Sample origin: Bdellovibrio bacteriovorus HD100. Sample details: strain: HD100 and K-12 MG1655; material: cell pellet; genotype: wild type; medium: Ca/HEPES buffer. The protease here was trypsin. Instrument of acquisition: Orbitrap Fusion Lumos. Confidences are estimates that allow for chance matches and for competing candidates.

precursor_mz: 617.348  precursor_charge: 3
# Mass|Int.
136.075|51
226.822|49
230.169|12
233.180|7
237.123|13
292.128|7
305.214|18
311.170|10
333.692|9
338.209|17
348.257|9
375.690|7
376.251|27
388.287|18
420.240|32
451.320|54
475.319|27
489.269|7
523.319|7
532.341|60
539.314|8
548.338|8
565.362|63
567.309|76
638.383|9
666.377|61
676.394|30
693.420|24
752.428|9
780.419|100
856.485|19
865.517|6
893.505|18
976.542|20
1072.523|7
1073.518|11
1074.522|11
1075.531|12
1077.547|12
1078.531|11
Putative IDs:
1. (+304.21)-DFVNLTYQNK(+304.21) (near certain, 99%)
Mods: a TMTpro tag on the N-terminus and a TMTpro tag on K10
Matched intensity: 63%
Protein match: PilZ domain-containing protein (Bd2147, Q6ML71)
Protein's organism: Bdellovibrio bacteriovorus
Assignments:
m/z 136.08: imm(Y)
m/z 292.13: int YQ
m/z 305.21: tag ion
m/z 420.24: b1
m/z 451.32: y1
m/z 539.31: a2
m/z 548.34: y2-NH3
m/z 565.36: y2
m/z 567.31: b2
m/z 638.38: a3
m/z 666.38: b3
m/z 676.39: y3-NH3
m/z 693.42: y3
m/z 752.43: a4
m/z 780.42: b4
m/z 856.49: y4
m/z 893.51: b5
m/z 976.54: b6-H2O